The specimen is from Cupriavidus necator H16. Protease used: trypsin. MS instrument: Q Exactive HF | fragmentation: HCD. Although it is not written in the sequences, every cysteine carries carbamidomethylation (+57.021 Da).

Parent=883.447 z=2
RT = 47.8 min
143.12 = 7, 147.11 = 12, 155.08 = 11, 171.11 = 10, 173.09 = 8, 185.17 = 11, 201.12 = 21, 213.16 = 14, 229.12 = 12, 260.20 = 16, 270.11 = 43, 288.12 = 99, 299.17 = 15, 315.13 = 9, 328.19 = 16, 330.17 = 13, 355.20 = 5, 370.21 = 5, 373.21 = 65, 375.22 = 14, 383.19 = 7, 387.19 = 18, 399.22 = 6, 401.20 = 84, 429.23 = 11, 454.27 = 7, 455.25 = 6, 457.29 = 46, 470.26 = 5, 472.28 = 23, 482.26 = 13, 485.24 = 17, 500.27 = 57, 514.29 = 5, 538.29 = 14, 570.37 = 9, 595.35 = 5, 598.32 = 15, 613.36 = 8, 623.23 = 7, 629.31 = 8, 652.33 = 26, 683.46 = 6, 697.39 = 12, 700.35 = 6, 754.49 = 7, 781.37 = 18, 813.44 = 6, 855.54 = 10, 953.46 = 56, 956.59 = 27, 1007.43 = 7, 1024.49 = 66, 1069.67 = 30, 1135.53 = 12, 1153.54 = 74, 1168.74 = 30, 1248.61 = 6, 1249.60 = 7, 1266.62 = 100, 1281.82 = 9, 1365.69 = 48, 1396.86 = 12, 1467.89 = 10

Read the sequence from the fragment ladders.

The precursor appears at m/z 883.447 with charge 2+; its neutral mass is 1764.879 Da.

Take water plus a proton (19.018) as the start and read the y series from the C-terminus:
y1 147.11: +128.09 = K
y2 260.20: +113.09 = L/I
y3 375.22: +115.02 = D
y4 538.29: +163.07 = Y
y5 652.33: +114.04 = N
y6 781.37: +129.04 = E
y8 953.46: +172.09 = perhaps A + T (order unknown)
y9 1024.49: +71.03 = A
y10 1153.54: +129.05 = E
y11 1266.62: +113.08 = L/I
y12 1365.69: +99.07 = V
Mass difference, last y ion to MH+: 400.20 = unidentified residues

b ladder (N-terminus first), start = proton (1.007):
b2 173.09: +172.08 = perhaps A + T (order unknown)
b3 288.12: +115.03 = D
b4 401.20: +113.08 = L/I
b5 500.27: +99.07 = V
b6 613.36: +113.09 = L/I
b8 813.44: +200.08 = perhaps A + E (order unknown)

That gives [gap 172.08]DLVLEA[gap 172.09]ENYDLK; these steps do not settle the rest. Mass does not tell L from I, so L stands for either.

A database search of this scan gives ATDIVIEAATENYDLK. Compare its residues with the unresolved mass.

172.08 Da is AT, whose residues add up to 172.085.
172.09 Da is AT, whose residues add up to 172.085.
Total: 1764.878 Da calculated, 1764.879 Da from the precursor.

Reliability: secure
Fragment assignments: y1 147.11 | b2-H2O 155.08 | b2 173.09 | internal IV-CO 185.17 | internal DI-CO 201.12 | internal IV 213.16 | internal DI 229.12 | y2 260.20 | b3-H2O 270.11 | b3 288.12 | internal DIV 328.19 | internal TDI 330.17 | a4 373.21 | y3 375.22 | b4-H2O 383.19 | b4 401.20 | internal TDIV 429.23 | a5 472.28 | b5-H2O 482.26 | b5 500.27 | y4 538.29 | b6-H2O 595.35 | b6 613.36 | y5 652.33 | y6 781.37 | b8 813.44 | y8 953.46 | y9 1024.49 | y10-H2O 1135.53 | y10 1153.54 | y11-H2O 1248.61 | y11-NH3 1249.60 | y11 1266.62 | y12 1365.69